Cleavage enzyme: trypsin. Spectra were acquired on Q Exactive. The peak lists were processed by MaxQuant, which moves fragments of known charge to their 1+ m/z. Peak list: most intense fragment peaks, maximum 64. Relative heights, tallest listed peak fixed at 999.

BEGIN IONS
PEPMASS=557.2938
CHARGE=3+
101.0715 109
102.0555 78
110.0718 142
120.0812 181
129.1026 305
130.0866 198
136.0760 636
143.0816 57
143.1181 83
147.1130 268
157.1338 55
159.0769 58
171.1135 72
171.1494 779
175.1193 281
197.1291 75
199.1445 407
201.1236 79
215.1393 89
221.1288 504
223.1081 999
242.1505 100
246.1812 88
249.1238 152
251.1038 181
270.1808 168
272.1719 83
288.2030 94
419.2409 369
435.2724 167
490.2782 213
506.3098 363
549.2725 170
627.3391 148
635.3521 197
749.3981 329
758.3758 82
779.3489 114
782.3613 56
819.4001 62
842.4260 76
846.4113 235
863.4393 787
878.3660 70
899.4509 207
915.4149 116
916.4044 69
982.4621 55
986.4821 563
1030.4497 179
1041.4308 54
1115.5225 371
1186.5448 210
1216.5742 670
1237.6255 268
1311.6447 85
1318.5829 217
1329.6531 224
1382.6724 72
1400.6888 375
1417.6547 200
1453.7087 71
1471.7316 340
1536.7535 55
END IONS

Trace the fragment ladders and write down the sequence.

Precursor at m/z 557.2938 and 3+, hence neutral mass 1668.860 Da.

y series | from C-terminus | start H2O + H+ (19.018):
y1 175.1193: +156.1015 = R
y3 419.2409: +244.1216 = a gap (could be F + P, or L/I + M, in either order)
y4 490.2782: +71.0373 = A
y5 627.3391: +137.0609 = H
y7 842.4260: +215.0869 = a gap (could be N + T, or Q + S, in either order)
y8 899.4509: +57.0249 = G
y9 986.4821: +87.0312 = S
y10 1115.5225: +129.0404 = E
y11 1216.5742: +101.0517 = T
y12 1329.6531: +113.0789 = L/I
y13 1400.6888: +71.0357 = A
y14 1471.7316: +71.0428 = A
Remaining mass between the last y ion and MH+: 198.14 = a mass that would fit V + V

For the b series, read from the N-terminus and start from a proton (1.007):
b2 199.1445: +198.1372 = a mass that would fit V + V
b3 270.1808: +71.0363 = A

From these steps alone: [198.1372 Da]AALTESG[215.0869 Da]HA[244.1216 Da]R. L stands for leucine or isoleucine, which have the same mass.

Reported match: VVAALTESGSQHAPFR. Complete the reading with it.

- VV: calculated 198.137, observed 198.1372
- SQ: calculated 215.091, observed 215.0869
- PF: calculated 244.121, observed 244.1216
The whole peptide comes to 1668.858 Da, against 1668.860 measured.

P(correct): 99%
Explained peaks:
m/z 171.1494: a2
m/z 1216.5742: y11
m/z 986.4821: y9
m/z 199.1445: b2
m/z 1400.6888: y13
m/z 1115.5225: y10
m/z 419.2409: y3
m/z 1471.7316: y14
m/z 175.1193: y1
m/z 1329.6531: y12
m/z 490.2782: y4
m/z 899.4509: y8
m/z 120.0812: immonium F
m/z 270.1808: b3
m/z 627.3391: y5
m/z 110.0718: immonium H
m/z 101.0715: immonium Q
m/z 242.1505: int. VAA
m/z 215.1393: int. LT
m/z 1311.6447: y12-H2O
m/z 143.1181: int. VA-CO
m/z 102.0555: immonium E
m/z 842.4260: y7
m/z 197.1291: int. LT-H2O
m/z 1382.6724: y13-H2O
m/z 171.1135: int. VA
m/z 1453.7087: y14-H2O
m/z 143.0816: int. AA